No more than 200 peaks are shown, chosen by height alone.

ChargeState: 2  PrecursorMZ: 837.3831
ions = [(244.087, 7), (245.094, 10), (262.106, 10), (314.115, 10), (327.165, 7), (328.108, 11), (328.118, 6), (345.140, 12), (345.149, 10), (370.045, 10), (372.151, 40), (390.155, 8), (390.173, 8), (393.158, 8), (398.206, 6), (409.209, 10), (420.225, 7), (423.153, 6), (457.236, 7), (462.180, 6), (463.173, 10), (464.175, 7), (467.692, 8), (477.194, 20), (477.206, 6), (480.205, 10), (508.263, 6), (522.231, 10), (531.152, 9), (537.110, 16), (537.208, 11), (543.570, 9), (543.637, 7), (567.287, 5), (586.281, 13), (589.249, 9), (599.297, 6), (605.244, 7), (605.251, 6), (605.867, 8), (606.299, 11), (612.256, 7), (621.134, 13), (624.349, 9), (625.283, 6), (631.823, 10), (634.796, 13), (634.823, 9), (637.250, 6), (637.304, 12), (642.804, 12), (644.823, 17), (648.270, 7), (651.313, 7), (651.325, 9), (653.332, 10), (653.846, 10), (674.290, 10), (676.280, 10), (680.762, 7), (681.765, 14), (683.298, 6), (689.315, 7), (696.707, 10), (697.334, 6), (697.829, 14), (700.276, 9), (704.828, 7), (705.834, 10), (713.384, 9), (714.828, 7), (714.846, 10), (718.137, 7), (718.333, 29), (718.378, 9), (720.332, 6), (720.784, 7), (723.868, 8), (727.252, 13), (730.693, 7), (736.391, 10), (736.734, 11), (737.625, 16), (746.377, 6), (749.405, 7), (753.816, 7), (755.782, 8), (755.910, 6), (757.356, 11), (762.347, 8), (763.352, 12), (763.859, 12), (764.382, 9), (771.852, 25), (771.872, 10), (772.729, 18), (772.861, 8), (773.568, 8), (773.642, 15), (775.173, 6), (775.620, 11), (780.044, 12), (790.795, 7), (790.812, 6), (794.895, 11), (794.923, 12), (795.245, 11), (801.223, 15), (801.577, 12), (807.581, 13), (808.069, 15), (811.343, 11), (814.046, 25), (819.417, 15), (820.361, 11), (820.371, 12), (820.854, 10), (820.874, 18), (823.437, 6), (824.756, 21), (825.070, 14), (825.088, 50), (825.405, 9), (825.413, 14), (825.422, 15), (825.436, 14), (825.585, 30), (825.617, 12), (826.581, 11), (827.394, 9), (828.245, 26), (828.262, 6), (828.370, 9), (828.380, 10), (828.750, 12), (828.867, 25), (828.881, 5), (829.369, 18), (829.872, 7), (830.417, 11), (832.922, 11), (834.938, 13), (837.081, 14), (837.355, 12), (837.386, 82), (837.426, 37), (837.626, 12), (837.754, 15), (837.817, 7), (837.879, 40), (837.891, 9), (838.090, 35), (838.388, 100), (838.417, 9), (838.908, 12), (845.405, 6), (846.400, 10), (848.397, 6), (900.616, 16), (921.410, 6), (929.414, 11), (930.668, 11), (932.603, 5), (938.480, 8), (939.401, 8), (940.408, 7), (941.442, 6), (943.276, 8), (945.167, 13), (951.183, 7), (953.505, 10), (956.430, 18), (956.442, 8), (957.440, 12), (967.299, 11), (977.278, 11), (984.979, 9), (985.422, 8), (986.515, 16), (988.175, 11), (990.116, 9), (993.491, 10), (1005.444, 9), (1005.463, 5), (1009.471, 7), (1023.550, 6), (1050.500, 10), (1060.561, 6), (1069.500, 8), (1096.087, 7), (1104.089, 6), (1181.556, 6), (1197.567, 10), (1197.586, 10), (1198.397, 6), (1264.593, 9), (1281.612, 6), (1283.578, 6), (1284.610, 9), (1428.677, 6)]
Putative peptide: MNFSGKYQLQSQEN, 99%
Monoisotopic mass: 1672.7515 Da
Precursor error: +0.1 ppm
Share of listed intensity explained: 23%
Bond coverage: 11 of 13
From protein: Fatty acid-binding protein, liver (Fabp1, P12710)
Residues: 1-14
Taxon: Mus musculus
Order not fixed by the main ion series: S4-G5, E13-N14
Ion assignments:
262.106: y2
345.140: internal SQE
372.151: y3-H2O
390.155: y3
393.158: b3
420.225: internal KYQ
462.180: b4-H2O
463.173: b4-NH3
477.194: y4
537.208: b5
599.297: b10(2+)
605.251: y5
642.804: b11(2+)
648.270: b6-NH3
697.829: b12-H2O(2+)
705.834: y12-H2O(2+)
714.846: y12(2+)
718.333: y6
762.347: b13-H2O(2+)
763.352: y13-NH3(2+)
763.859: y13-NH3(2+) iso1
771.872: y13(2+)
811.343: b7-NH3
828.370: b7
828.380: p-H2O(2+)
828.867: p-NH3(2+)
828.881: p-H2O(2+) iso1
829.369: p-NH3(2+) iso1
829.872: p-NH3(2+) iso2
837.386: p(2+)
846.400: y7
939.401: b8-NH3
940.408: b8-NH3 iso1
956.430: b8
957.440: b8 iso1
1009.471: y8
1069.500: b9
1197.567: b10
1264.593: y11-NH3
1281.612: y11
1284.610: b11
1428.677: y12

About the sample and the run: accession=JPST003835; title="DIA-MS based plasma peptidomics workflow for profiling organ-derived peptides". The sample material stems from Mus musculus. Sample details: material: liver; extract: endogenous peptide extract. These peptides were analyzed without prior protease digestion. Mass spectrometer: timsTOF HT.